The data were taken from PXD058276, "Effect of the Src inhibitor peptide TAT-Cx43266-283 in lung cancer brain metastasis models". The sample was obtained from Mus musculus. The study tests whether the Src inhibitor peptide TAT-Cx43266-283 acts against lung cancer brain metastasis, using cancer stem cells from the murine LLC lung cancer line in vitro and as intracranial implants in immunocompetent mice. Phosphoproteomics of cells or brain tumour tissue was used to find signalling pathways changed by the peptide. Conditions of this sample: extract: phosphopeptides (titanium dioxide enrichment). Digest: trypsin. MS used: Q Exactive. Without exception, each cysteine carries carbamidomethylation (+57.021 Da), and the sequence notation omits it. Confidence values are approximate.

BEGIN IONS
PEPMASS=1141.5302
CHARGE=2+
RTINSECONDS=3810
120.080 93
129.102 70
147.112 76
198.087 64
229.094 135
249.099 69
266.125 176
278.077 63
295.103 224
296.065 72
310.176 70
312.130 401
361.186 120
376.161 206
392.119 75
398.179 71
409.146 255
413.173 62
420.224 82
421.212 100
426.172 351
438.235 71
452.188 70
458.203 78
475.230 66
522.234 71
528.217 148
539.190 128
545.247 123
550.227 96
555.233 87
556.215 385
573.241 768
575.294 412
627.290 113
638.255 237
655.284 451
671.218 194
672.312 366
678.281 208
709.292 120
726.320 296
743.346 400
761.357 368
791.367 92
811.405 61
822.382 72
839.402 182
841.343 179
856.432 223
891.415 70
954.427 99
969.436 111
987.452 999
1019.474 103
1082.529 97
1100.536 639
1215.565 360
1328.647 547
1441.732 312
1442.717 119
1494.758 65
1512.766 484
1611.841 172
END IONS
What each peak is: 120.080 [Imm-F]; 129.102 [y1-H2O]; 147.112 [y1]; 198.087 [b2-H3PO4]; 229.094 [internal NN]; 266.125 [internal HQ]; 296.065 [b2]; 310.176 [y2]; 312.130 [b3-H3PO4]; 361.186 [internal NFV]; 376.161 [internal NNF]; 420.224 [y3-H2O]; 421.212 [y3-NH3]; 426.172 [b4-H3PO4]; 438.235 [y3]; 452.188 [internal GEHQ]; 475.230 [internal NNFV]; 550.227 [internal PEGEH]; 573.241 [b5-H3PO4]; 575.294 [y4]; 671.218 [b5]; 672.312 [b6-H3PO4]; 678.281 [internal PEGEHQ]; 743.346 [b7-H3PO4]; 761.357 [y6]; 856.432 [b8-H3PO4]; 969.436 [y8-H2O]; 987.452 [y8]; 1082.529 [y9-H2O]; 1100.536 [y9]; 1215.565 [y10]; 1328.647 [y11]; 1441.732 [y12]; 1494.758 [y13-H2O]; 1512.766 [y13]; 1611.841 [y14]
Putative peptide: S(+79.97)QNNFVAILDLPEGEHQYK [0.99]
Formula: C98H149N26O35P
Error: +1.8 ppm
Share of listed intensity explained: 69%
Cleavages seen: 13 of 18
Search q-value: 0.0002
Protein match: 5'-AMP-activated protein kinase subunit beta-1 (Prkab1, Q9R078)
Organism: Mus musculus
Measured neutral mass: 2281.046 Da
Residues whose order the peaks leave open: S1-Q2, N3-F5, P12-E13, G14-E15